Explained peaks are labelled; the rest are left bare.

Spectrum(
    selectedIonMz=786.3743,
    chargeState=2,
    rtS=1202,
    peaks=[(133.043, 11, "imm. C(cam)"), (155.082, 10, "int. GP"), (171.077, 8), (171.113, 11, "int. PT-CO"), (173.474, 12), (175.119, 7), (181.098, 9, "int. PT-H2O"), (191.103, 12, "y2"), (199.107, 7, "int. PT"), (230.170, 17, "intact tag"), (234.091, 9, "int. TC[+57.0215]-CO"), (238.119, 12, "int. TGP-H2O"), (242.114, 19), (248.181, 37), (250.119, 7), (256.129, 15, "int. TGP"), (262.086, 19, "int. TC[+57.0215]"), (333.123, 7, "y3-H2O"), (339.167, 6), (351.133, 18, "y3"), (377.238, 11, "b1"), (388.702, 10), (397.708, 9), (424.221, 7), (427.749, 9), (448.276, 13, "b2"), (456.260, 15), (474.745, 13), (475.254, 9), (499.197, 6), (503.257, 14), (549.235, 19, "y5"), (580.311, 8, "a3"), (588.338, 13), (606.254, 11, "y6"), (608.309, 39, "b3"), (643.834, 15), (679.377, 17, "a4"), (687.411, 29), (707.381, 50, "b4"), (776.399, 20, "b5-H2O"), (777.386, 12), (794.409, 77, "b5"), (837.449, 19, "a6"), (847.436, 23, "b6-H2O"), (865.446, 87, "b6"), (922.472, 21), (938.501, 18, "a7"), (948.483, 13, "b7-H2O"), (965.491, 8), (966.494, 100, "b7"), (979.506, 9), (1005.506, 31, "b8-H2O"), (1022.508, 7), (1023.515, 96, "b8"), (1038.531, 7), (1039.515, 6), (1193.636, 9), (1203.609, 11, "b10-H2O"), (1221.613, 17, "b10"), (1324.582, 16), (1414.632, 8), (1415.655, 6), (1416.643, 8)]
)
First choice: [+229.1629]-FAC[+57.0215]VSATGPTC[+57.0215]TA
Estimated confidence: very high
Chemical formula: C63[13C]4H107N16[15N]O22S2
Error: +1.1 ppm
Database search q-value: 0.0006
Source protein: Uncharacterized protein (CHLRE_09g392867v5, A0A2K3DCH9)
Location: 2090-2102
Protein's organism: Chlamydomonas reinhardtii
Precursor neutral mass: 1570.734 Da
Peptide ends: one end was not made by the enzyme
Order not fixed by the main ion series: P9-T10, T12-A13

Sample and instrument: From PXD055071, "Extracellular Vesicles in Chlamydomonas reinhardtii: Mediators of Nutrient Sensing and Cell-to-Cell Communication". Organism: Chlamydomonas reinhardtii. Experimental condition: material: extracellular vesicles from culture medium. The peptides result from digestion with trypsin. Spectra were recorded on Orbitrap Fusion using HCD fragmentation.